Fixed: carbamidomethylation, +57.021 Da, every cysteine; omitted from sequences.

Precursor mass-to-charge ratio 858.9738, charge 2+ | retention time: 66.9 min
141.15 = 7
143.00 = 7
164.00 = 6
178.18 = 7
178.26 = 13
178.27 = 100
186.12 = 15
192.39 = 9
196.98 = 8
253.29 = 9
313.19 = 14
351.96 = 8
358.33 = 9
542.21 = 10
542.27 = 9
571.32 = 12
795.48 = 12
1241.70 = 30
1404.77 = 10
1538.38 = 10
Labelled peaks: y11+ (1241.70), y12+ (1404.77), b3+ (313.19), a2+ (186.12)
First choice: NVVYPLYQLGGPQLR, tentative, 60%; something unlisted, tentative, 40%
Precursor neutral mass: 1715.933 Da

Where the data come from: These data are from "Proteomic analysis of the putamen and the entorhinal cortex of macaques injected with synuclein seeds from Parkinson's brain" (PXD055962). Sample conditions: organism: Papio (baboon). Digestion protease: trypsin. Instrument and fragmentation method: Orbitrap Fusion Lumos, HCD.